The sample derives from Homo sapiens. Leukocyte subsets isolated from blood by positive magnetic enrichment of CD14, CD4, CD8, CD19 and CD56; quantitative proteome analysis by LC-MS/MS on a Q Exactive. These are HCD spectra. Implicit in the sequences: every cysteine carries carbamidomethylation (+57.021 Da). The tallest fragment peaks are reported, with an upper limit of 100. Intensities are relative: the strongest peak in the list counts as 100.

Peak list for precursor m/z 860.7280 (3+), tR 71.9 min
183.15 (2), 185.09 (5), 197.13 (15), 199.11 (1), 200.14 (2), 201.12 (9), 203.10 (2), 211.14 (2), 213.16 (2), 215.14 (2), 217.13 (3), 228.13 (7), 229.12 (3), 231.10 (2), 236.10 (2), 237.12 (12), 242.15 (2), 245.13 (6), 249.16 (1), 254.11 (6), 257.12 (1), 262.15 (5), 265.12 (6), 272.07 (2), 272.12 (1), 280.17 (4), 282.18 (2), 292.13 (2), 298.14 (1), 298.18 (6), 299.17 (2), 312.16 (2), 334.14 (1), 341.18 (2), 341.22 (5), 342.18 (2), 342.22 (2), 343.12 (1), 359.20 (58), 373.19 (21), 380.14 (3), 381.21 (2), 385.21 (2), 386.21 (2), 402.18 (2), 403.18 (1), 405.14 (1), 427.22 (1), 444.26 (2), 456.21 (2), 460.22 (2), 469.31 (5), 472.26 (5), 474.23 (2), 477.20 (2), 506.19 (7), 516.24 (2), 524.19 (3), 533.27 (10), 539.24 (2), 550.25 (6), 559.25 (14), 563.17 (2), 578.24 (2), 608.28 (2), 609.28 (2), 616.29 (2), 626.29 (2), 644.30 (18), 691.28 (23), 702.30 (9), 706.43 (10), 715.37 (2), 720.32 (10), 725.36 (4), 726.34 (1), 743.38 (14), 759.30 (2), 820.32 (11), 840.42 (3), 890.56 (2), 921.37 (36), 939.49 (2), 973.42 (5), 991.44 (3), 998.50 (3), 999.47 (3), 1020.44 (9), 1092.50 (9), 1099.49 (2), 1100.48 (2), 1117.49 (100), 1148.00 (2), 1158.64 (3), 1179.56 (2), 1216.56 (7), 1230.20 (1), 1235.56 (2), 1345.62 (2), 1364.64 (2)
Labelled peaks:
- y2 +SR, 262.15
- y3 +P, 359.20
- y4 +D, 474.23
- y6 +GC, 691.28
- y7 +E, 820.32
- y8 +T, 921.37
- y9 +V, 1020.44
- y10 +P, 1117.49
- y10^2, 559.25
- y11 +V, 1216.56
- b2 +TY, 265.12
- b3 +D, 380.14
- b5 +GS, 524.19
- b7 +PV, 720.32
- b10 +PSS, 991.44
- b12 +PF, 1235.56
- y2-17, 245.13
- y3-17, 342.18
- y4-18, 456.21
- y10-18, 1099.49
- y10-17, 1100.48
- y10-18^2, 550.25
- b5-18, 506.19
- b7-18, 702.30
- b10-18, 973.42
- b13-18, 1345.62
- a2, 237.12
- int SP, 185.09
- int PV, 197.13
- int QV-28, 200.14
- int VT, 201.12
- int TE-28, 203.10
- int QV, 228.13
- int TE, 231.10
- int PSS-18, 254.11
- int PSS, 272.12
- int PVT-18, 280.17
- int PVT, 298.18
- int GSPV, 341.18
- int PFQ, 373.19
- int SPVP, 381.21
- int PVTE, 427.22
- int SPFQ, 460.22
- int PFQV, 472.26
- int PSSPFQ, 644.30
Candidate sequences:
#1 TYDGSPVPSSPFQVPVTEGCDPSR as its M+1 isotope (confidence 0.90)
Mods: only the fixed ones; Elemental formula: C111H167N29O40S; Share of listed intensity explained: 76%; Bond coverage: 15 of 23; From protein: Filamin-A (FLNA, P21333); Observed mass: 2579.162 Da (M+1 peak)